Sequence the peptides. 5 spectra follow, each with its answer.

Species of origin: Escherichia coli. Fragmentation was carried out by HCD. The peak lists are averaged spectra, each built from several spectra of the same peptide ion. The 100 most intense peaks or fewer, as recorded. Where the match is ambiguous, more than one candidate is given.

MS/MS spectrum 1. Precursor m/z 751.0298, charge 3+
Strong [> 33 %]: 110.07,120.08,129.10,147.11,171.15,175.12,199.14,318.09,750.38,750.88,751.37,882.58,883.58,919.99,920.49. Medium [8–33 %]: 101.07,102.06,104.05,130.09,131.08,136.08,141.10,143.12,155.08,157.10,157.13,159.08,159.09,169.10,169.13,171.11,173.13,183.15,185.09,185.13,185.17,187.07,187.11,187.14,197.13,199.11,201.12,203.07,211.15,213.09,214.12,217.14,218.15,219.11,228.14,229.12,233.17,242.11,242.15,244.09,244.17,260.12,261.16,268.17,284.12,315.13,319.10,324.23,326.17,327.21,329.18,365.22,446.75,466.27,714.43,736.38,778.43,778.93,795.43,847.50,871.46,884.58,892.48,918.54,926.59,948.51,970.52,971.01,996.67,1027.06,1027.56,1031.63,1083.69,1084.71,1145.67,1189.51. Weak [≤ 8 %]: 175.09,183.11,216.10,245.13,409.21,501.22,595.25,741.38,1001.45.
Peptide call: TGTLFAMEQMGVAPDLTTFAK with a sodium ion in place of a proton (+21.982 Da) (unlocalised) 99%
Protein match: 4-aminobutyrate aminotransferase GabT (gabT, P22256)
Position in protein: 248-268
Species: Escherichia coli
Peak annotations:
immonium Q 101.07
immonium M 104.05
immonium F 120.08
y1-H2O 129.10
y1-NH3 130.09
a2 131.08
y1 147.11
b2 159.08
y3++ 183.11
y2-NH3 201.12
y2 218.15
internal GVA 228.14
b3-H2O 242.11
b3 260.12
internal VAP 268.17
internal APD 284.12
internal PDL 326.17
y3 365.22
y8++ 446.75
y4 466.27
y7 795.43
y8 892.48
b9 1001.45
b11 1189.51

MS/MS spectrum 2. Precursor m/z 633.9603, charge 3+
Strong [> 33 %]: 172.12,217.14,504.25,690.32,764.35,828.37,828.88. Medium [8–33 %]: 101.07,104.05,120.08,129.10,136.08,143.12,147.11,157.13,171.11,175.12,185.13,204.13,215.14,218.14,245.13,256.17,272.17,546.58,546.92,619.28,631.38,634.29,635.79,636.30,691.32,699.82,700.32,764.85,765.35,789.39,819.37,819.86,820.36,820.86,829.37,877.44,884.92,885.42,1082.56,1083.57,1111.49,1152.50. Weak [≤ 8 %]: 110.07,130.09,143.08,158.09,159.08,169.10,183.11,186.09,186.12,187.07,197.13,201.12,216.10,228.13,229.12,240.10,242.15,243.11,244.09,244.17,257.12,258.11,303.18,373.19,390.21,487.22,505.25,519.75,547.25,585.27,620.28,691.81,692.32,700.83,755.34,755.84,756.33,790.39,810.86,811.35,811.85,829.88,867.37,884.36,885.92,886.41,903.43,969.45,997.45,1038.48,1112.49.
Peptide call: MIQEQTMLNVADNSGAR with a sodium ion in place of a proton (+21.982 Da) (unlocalised) 99%
Protein match: Large ribosomal subunit protein uL14 (rplN, P0ADY3)
Position in protein: 1-17
Species: Escherichia coli
Peak annotations:
immonium Q 101.07
immonium M 104.05
internal VA-CO 143.12
y1-NH3 158.09
internal AD-CO 159.08
internal VA 171.11
y1 175.12
internal AD 187.07
internal SGA 216.10
a2 217.14
a2 isotope 218.14
internal LN 228.13
internal IQ 242.15
b2 245.13
y3 303.18
b3 373.19
y4 390.21
y5-NH3 487.22
y5 504.25
y5 isotope 505.25
y6 619.28
y6 isotope 620.28
y7 690.32
y7 isotope 691.32
y7 2nd isotope 692.32
y14-H2O++ 755.34
y14-NH3++ 755.84
y14-NH3++ isotope 756.33
y14++ 764.35
y14++ isotope 764.85
y14++ 2nd isotope 765.35
y8 789.39
y8 isotope 790.39
y15-H2O++ 819.37
y15-NH3++ 819.86
y15-NH3++ isotope 820.36
y15-NH3++ 2nd isotope 820.86
y15++ 828.37
y15++ isotope 828.88
y15++ 2nd isotope 829.37
y15++ 3rd isotope 829.88
b7 884.36
y16++ 884.92
y16++ isotope 885.42
y16++ 2nd isotope 885.92
y9-NH3 886.41
y9 903.43
a8 969.45
b8 997.45
b9 1111.49
b9 isotope 1112.49

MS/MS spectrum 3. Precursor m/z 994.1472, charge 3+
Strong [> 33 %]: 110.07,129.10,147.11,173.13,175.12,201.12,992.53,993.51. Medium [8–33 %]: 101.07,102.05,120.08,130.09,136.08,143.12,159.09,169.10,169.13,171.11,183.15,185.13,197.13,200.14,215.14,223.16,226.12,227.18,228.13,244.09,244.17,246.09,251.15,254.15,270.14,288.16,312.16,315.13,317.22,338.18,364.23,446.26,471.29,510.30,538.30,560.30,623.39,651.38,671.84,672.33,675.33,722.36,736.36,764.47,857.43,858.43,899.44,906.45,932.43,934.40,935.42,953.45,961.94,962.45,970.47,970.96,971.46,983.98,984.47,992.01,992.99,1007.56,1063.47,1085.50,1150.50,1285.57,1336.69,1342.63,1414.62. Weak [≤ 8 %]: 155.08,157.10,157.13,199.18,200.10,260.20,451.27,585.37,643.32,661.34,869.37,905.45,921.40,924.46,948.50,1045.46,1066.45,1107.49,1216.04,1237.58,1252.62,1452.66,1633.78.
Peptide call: SLSLYLLNEAQNELELSEGSDDNEGIK 90%
Elemental formula: C126H202N32O51
Peak annotations:
immonium Q 101.07
immonium E 102.05
y1-H2O 129.10
y1-NH3 130.09
immonium Y 136.08
y1 147.11
a2 173.13
b2 201.12
y2 260.20
b3-H2O 270.14
b3 288.16
internal NEA 315.13
y3 317.22
y4 446.26
y5 560.30
y6 675.33

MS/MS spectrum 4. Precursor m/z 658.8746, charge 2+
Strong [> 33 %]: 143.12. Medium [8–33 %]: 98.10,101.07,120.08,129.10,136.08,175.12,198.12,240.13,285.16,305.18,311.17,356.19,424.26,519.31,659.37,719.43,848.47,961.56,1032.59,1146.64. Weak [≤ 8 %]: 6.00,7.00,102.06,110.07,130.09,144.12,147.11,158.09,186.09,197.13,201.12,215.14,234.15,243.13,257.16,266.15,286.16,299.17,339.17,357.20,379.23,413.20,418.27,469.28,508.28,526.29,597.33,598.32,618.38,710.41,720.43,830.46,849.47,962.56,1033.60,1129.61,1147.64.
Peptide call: [Carbamidomethyl]-INALETVTIASK 99%
Elemental formula: C57H101N15O20
Protein match: Large ribosomal subunit protein bL9 (rplI, P0A7R1)
Position in protein: 72-83
Species: Escherichia coli
Peak annotations:
immonium E 102.06
y1-H2O 129.10
y1-NH3 130.09
a1 143.12
a1 isotope 144.12
y1 147.11
internal NA-CO 158.09
internal NA 186.09
internal TI-H2O 197.13
internal TV 201.12
internal TI 215.14
y2 234.15
internal LE 243.13
a2 257.16
b2 285.16
b2 isotope 286.16
internal NAL 299.17
y3 305.18
b3-NH3 339.17
b3 356.19
b3 isotope 357.20
y4 418.27
b4 469.28
y5 519.31
y6 618.38
y7 719.43
y7 isotope 720.43
y8-H2O 830.46
y8 848.47
y8 isotope 849.47
y9 961.56
y9 isotope 962.56
y10 1032.59
y10 isotope 1033.60
y11-NH3 1129.61
y11 1146.64
y11 isotope 1147.64

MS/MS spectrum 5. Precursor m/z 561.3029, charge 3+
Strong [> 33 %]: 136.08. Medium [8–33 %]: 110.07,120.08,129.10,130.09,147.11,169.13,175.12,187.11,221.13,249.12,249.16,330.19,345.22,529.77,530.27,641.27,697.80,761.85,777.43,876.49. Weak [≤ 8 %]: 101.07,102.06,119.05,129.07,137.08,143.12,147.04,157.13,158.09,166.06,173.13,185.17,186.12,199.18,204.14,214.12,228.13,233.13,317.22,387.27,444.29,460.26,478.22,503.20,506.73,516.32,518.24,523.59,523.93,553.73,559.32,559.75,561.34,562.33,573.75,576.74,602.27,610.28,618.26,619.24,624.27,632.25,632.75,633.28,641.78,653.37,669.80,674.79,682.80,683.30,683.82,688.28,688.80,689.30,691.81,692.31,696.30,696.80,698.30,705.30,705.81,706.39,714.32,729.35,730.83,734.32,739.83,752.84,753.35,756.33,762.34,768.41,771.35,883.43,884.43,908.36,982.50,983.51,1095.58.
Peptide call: M[Oxidation]INVLLVDDHELVR 90%
Elemental formula: C73H124N20O23S
Protein match: Response regulator UvrY (uvrY, P0AED5)
Position in protein: 1-14
Species: Escherichia coli
Peak annotations:
immonium E 102.06
immonium H 110.07
y1-NH3 158.09
y1 175.12
a2 233.13
y3 387.27
y4 516.32
y5 653.37
y6 768.41
y7 883.43
y7 isotope 884.43
y8 982.50
y8 isotope 983.51
y9 1095.58